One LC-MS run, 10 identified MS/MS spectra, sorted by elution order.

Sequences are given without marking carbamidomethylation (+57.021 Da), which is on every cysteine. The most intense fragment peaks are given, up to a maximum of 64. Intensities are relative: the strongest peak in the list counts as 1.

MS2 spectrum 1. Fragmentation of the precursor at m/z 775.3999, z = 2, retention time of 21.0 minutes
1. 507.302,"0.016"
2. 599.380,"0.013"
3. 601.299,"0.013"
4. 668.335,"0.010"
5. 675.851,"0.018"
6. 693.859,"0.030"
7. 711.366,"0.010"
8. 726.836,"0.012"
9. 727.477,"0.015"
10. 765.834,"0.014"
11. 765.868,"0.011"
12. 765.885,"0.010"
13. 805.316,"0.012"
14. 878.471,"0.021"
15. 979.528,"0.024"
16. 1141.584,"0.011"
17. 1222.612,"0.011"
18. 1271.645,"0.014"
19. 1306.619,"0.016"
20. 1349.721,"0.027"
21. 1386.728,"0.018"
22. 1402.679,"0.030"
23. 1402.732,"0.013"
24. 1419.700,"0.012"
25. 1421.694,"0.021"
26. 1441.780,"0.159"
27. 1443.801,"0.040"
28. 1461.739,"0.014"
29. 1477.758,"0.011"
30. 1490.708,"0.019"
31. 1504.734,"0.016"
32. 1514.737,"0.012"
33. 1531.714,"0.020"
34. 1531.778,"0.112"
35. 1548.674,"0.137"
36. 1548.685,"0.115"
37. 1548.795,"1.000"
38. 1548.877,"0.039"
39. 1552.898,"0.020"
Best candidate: AQKNETELEGFRK
Confidence in the match: 90%
Could also be: none
PTMs: none
Calculated monoisotopic mass: 1548.7896 Da
Precursor error: -2.8 ppm
Explained intensity: 5%
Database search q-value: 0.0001
Observed mass: 1548.785 Da
Explained peaks: 507.30 y4; 675.85 y11++; 878.47 y7; 979.53 y8; 1222.61 y10; 1461.74 y12-NH3

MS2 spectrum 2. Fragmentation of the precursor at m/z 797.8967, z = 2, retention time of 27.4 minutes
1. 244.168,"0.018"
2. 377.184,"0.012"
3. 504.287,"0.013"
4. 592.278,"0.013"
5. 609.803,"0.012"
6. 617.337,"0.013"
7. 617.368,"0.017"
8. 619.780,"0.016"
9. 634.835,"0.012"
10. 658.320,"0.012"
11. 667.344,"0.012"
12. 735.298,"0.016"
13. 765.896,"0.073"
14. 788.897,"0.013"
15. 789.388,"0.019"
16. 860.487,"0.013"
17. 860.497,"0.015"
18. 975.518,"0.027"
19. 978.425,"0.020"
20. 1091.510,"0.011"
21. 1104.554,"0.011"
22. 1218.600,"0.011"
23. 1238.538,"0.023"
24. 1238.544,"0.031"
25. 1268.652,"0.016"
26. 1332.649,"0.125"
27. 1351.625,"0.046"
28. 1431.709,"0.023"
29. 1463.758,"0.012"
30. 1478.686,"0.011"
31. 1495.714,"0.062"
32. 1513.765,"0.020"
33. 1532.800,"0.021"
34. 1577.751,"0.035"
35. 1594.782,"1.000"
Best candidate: VYNNEDKDIM[+15.9949]IPK
Confidence in the match: 99%
Could also be: none
PTMs: oxidation on M10
Calculated monoisotopic mass: 1593.7709 Da
Precursor error: +5.0 ppm
Explained intensity: 90%
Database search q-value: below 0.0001
Observed mass: 1593.779 Da
Explained peaks: 244.17 y2; 377.18 b3; 504.29 y4; 609.80 y10++; 617.37 y5; 619.78 b10++; 658.32 y11-NH3++; 735.30 b6; 765.90 parent-CH4SO++; 788.90 parent-H2O++; 789.39 parent-NH3++; 860.49 y7; 975.52 y8; 978.43 b8; 1091.51 b9; 1104.55 y9; 1218.60 y10; 1238.54 b10; 1268.65 y11-CH4SO; 1332.65 y11; 1351.63 b11; 1431.71 y12-CH4SO; 1478.69 y12-NH3; 1495.71 y12; 1594.78 parent

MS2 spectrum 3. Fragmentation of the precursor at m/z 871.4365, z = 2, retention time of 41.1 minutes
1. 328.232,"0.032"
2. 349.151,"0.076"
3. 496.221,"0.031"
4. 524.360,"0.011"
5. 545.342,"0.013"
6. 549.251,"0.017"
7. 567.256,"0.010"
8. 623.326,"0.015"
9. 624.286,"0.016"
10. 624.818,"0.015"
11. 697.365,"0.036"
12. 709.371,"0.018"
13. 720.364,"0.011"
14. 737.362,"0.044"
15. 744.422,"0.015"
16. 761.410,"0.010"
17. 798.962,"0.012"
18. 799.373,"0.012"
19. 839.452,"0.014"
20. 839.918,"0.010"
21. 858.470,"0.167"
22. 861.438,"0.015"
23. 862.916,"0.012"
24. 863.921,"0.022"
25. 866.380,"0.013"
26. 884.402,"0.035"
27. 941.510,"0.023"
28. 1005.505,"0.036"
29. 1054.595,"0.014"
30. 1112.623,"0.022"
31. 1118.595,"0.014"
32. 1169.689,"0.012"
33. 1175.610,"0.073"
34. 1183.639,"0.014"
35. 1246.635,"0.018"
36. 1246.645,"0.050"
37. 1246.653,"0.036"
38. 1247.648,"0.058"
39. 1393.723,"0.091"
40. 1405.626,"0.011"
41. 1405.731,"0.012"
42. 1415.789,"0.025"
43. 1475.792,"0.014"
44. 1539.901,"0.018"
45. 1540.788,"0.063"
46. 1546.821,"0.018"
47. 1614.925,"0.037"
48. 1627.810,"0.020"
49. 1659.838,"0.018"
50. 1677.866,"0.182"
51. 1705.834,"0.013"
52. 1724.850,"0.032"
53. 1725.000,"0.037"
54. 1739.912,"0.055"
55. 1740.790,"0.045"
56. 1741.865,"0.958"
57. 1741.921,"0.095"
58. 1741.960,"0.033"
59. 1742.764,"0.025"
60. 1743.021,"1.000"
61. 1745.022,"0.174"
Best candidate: NSFFAGLM[+15.9949]PSEIEKR
Confidence in the match: 99%
Could also be: none
PTMs: oxidation on M8
Calculated monoisotopic mass: 1740.8505 Da
Precursor error: +4.6 ppm
Explained intensity: 47%
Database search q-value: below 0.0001
Observed mass: 1740.858 Da
Explained peaks: 349.15 b3; 496.22 b4; 545.34 y4; 549.25 b5-H2O; 567.26 b5; 624.29 b6; 697.37 y12++; 709.37 a7; 737.36 b7; 761.41 y6; 858.47 y7; 862.92 parent-NH3++; 866.38 b8-H2O; 884.40 b8; 941.51 y8-CH4SO; 1005.51 y8; 1054.60 y9-CH4SO; 1118.60 y9; 1175.61 y10; 1246.65 y11; 1247.65 y11 M+1; 1393.72 y12; 1540.79 y13; 1627.81 y14; 1741.87 parent

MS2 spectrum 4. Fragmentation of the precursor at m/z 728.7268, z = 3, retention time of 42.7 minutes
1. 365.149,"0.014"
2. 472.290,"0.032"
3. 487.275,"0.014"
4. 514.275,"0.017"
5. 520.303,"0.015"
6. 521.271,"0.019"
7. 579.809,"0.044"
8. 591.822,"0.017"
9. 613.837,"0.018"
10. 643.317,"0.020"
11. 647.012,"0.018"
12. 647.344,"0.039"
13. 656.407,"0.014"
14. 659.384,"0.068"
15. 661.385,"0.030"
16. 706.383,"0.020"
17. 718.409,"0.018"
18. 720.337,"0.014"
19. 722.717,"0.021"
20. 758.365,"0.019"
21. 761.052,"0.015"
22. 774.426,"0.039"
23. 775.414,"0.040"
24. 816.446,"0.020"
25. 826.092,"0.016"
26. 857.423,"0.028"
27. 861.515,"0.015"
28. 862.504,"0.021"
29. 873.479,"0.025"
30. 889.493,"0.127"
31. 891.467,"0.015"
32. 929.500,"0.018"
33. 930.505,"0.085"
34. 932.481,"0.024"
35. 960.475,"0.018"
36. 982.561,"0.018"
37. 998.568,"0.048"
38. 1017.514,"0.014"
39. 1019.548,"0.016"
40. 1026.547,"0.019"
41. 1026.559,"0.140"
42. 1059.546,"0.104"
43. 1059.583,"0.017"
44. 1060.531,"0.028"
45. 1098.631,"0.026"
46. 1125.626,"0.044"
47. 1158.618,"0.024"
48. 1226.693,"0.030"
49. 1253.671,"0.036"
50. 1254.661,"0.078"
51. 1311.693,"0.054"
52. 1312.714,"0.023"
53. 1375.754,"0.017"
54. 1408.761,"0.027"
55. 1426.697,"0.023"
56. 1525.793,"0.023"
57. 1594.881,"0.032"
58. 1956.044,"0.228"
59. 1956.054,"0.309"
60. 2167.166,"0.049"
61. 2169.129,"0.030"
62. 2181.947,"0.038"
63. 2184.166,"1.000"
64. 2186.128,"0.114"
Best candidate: IDFRPFIHVEGVDNKELR
Confidence in the match: 90%
Could also be: none
PTMs: none
Calculated monoisotopic mass: 2183.1487 Da
Precursor error: +4.5 ppm
Explained intensity: 57%
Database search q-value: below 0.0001
Observed mass: 2183.159 Da
Explained peaks: 514.28 b4-H2O; 521.27 y9-H2O++; 579.81 y10++; 647.34 b11-H2O++; 659.38 y5; 722.72 parent-H2O+++; 873.48 y7; 889.49 b7; 930.51 y8; 1026.55 b8; 1059.55 y9; 1125.63 b9; 1158.62 y10; 1254.66 b10; 1311.69 b11; 1408.76 y12; 1525.79 b13; 1956.04 y16; 2184.17 parent

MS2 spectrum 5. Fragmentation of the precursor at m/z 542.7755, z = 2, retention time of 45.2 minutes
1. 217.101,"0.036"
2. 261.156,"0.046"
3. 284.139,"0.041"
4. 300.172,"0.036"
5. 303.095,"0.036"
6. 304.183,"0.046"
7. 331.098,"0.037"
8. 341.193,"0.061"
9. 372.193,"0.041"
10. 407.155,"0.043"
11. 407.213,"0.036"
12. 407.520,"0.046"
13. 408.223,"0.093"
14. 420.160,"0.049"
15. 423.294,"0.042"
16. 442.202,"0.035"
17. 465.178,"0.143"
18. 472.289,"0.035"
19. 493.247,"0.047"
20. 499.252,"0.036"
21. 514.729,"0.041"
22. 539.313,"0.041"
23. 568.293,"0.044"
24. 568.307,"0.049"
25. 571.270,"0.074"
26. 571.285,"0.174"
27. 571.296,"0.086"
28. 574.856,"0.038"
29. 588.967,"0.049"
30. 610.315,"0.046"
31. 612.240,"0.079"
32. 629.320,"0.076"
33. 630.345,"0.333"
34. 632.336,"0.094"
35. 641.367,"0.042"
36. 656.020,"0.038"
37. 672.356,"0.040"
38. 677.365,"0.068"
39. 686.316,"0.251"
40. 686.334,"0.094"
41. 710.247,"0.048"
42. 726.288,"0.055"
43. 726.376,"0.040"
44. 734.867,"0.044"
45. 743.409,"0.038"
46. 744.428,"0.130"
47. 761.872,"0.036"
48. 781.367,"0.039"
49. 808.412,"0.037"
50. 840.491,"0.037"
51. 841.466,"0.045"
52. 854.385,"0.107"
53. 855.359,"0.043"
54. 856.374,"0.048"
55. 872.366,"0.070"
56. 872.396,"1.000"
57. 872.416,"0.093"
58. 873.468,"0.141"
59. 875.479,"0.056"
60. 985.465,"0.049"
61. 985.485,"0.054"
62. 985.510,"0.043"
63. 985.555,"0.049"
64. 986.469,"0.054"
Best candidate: VIWDYFNK
Confidence in the match: 99%
Could also be: none
PTMs: none
Calculated monoisotopic mass: 1083.5389 Da
Precursor error: -2.3 ppm
Explained intensity: 38%
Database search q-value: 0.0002
Observed mass: 1083.536 Da
Explained peaks: 261.16 y2; 408.22 y3; 465.18 internal WDY; 493.25 y7++; 571.29 y4; 686.32 y5; 854.39 y6-H2O; 855.36 y6-NH3; 872.40 y6; 985.49 y7

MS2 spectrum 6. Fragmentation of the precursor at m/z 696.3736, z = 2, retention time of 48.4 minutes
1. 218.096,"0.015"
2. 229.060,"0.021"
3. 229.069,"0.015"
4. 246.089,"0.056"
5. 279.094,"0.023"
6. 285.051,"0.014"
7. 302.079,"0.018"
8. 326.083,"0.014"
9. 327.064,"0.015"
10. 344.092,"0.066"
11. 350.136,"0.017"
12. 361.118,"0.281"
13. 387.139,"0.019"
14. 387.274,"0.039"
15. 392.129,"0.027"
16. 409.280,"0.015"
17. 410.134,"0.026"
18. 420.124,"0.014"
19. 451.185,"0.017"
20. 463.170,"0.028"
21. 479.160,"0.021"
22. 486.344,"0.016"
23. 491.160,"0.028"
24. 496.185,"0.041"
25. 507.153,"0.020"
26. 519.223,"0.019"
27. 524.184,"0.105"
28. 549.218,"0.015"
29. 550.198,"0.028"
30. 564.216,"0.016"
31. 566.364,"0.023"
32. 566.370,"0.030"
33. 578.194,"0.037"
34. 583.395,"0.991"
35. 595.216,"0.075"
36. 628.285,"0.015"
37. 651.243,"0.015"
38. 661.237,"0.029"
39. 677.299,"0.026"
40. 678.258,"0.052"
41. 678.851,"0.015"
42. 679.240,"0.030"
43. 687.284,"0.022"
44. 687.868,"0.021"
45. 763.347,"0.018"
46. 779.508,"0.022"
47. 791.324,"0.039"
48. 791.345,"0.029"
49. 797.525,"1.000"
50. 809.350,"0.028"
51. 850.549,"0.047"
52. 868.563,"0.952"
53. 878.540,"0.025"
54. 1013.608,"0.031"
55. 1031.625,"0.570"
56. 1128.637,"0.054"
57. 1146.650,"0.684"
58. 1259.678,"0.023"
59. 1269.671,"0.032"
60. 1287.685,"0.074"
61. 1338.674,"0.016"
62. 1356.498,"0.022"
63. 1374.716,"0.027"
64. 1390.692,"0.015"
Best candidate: NMDYATLPVVLR
Confidence in the match: 99%
Could also be: none
PTMs: none
Calculated monoisotopic mass: 1390.7279 Da
Precursor error: +3.4 ppm
Explained intensity: 88%
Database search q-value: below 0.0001
Observed mass: 1390.733 Da
Explained peaks: 218.10 a2; 229.06 b2-NH3; 246.09 b2; 344.09 b3-NH3; 350.14 internal DYA; 361.12 b3; 387.27 y3; 409.28 internal LPVV; 451.19 internal DYAT; 486.34 y4; 496.19 a4; 507.15 b4-NH3; 524.18 b4; 566.36 y5-NH3; 578.19 b5-NH3; 583.40 y5; 595.22 b5; 678.26 b6-H2O; 679.24 b6-NH3; 687.87 parent-NH3++; 779.51 y7-H2O; 791.35 b7-H2O; 797.53 y7; 809.35 b7; 850.55 y8-H2O; 868.56 y8; 1013.61 y9-H2O; 1031.63 y9; 1128.64 y10-H2O; 1146.65 y10; 1259.68 y11-H2O

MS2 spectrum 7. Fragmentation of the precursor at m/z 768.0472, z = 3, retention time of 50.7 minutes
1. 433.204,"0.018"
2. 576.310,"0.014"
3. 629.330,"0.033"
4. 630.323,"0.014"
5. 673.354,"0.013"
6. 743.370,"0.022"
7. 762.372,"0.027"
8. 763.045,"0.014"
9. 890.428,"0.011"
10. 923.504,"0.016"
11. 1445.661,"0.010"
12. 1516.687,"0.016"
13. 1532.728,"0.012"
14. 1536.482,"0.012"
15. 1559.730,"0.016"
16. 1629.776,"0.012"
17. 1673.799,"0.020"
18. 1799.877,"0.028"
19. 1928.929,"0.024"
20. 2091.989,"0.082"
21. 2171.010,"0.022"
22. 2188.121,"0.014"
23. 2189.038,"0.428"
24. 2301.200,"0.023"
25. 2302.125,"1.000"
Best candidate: IPYEGILHLDCTFNPVGNDK
Confidence in the match: 99%
Could also be: none
PTMs: only the fixed ones
Calculated monoisotopic mass: 2301.1100 Da
Precursor error: +4.3 ppm
Explained intensity: 94%
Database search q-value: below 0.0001
Observed mass: 2301.120 Da
Explained peaks: 433.20 y4; 576.31 b10++; 629.33 y6; 673.35 b6; 743.37 y7; 762.37 parent-NH3+++; 890.43 y8; 923.50 b8; 1516.69 y13; 1629.78 y14; 1673.80 b14; 1799.88 y16; 1928.93 y17; 2091.99 y18; 2171.01 y19-H2O; 2189.04 y19; 2302.13 parent

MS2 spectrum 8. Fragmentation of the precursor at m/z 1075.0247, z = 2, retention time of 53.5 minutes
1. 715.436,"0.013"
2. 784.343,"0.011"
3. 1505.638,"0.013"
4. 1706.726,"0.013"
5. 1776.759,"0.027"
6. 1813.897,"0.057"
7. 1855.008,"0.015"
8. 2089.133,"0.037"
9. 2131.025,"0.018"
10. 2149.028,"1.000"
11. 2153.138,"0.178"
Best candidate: MGFPDVHEDAATYAAEALLK
Confidence in the match: 90%
Could also be: none
PTMs: none
Calculated monoisotopic mass: 2148.0198 Da
Precursor error: +7.0 ppm
Explained intensity: 81%
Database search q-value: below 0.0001
Observed mass: 2148.035 Da
Explained peaks: 715.44 y7; 784.34 b7; 1505.64 b14; 1776.76 b17; 1813.90 y17; 2149.03 parent

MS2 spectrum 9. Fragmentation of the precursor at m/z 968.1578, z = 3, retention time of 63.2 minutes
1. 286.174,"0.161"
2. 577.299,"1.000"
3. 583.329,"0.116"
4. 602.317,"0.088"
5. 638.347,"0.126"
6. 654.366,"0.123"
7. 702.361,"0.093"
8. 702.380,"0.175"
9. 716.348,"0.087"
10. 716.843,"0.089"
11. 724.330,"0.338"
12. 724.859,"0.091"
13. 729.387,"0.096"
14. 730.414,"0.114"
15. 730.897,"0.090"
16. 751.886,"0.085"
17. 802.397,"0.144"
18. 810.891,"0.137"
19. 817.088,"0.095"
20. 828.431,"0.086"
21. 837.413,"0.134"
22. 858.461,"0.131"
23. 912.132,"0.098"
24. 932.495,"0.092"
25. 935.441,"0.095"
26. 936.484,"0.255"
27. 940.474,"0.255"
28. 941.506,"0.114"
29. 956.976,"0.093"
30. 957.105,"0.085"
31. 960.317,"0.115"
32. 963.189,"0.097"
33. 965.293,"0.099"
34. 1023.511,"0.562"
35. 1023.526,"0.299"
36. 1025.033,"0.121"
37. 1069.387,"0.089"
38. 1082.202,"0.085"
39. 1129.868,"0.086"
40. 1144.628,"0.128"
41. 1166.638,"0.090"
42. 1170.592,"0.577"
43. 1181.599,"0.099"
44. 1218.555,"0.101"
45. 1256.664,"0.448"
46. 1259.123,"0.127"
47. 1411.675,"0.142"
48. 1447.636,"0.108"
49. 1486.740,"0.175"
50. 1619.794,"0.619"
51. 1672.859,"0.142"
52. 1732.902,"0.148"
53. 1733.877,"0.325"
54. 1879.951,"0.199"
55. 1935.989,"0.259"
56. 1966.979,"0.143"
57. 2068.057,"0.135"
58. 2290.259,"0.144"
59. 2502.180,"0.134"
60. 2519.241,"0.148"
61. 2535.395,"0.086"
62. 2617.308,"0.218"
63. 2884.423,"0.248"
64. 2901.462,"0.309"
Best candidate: TAIVTDKEGVQNFTDIFSVLM[+15.9949]PGEFK
Confidence in the match: 90%
Could also be: none
PTMs: oxidation on M21
Calculated monoisotopic mass: 2901.4470 Da
Precursor error: +1.6 ppm
Explained intensity: 49%
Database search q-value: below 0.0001
Observed mass: 2901.452 Da
Explained peaks: 286.17 b3; 577.30 y5; 702.36 b13++; 724.33 y6; 837.41 y7; 858.46 b8; 936.48 y8; 940.47 b17++; 1023.51 y9; 1025.03 b19-NH3++; 1170.59 y10; 1256.66 b12; 1486.74 b14-H2O; 1619.79 b15; 1732.90 b16; 1879.95 b17; 1966.98 b18; 2617.31 y23

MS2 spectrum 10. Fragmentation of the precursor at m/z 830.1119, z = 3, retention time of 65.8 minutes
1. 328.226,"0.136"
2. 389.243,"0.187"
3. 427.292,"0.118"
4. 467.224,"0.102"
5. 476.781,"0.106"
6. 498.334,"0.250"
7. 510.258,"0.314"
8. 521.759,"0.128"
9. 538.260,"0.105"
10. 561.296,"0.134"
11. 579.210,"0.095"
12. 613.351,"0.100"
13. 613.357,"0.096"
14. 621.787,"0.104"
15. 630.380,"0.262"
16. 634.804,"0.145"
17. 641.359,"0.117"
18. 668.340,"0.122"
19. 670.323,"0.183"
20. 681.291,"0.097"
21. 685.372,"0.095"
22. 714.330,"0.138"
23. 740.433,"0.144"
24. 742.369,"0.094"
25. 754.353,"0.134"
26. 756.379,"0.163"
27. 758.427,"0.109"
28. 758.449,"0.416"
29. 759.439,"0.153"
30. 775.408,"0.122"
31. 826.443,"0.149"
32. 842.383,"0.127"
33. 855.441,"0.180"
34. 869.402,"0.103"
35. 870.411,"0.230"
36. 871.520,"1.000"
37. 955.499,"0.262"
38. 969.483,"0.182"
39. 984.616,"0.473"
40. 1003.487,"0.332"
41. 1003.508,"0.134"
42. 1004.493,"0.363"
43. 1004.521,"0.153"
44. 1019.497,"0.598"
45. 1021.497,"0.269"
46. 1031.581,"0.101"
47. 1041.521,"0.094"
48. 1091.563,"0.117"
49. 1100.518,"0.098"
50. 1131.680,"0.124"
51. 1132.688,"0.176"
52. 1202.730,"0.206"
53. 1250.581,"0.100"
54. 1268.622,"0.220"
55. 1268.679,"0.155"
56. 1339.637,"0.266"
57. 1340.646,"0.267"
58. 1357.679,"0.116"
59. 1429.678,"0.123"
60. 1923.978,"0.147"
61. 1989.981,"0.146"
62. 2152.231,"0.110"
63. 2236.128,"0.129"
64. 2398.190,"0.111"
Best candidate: LAVIDEDVEGGTSAFILQQILEK
Confidence in the match: 99%
Could also be: none
PTMs: none
Calculated monoisotopic mass: 2487.3108 Da
Precursor error: +1.2 ppm
Explained intensity: 37%
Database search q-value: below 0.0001
Observed mass: 2487.314 Da
Explained peaks: 389.24 y3; 613.36 y5-NH3; 630.38 y5; 641.36 b6; 740.43 y6-H2O; 756.38 b7; 758.45 y6; 855.44 b8; 871.52 y7; 984.62 y8; 1041.52 b10; 1131.68 y9; 1202.73 y10; 1268.62 b13-H2O; 1339.64 b14-H2O; 1340.65 b14-H2O M+1; 1357.68 b14
Looks chimeric with: TLIVAPQTAGCVGVVPM[+15.9949]QCLQVK/3 at m/z 829.11, with 328.23 b3; 427.29 b4; 498.33 b5; 1268.68 b13

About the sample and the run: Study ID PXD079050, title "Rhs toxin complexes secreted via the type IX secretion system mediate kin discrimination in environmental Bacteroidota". Sampled organism(s): Chryseobacterium nematophagum. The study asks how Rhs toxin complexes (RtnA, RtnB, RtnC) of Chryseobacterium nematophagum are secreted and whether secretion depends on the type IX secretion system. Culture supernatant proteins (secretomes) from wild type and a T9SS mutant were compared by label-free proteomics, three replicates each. Recorded for this sample: material: culture supernatant (secreted proteins); time: overnight culture; extract: TCA precipitation. Enzymatic digestion was performed using trypsin. The measurements were made on timsTOF HT.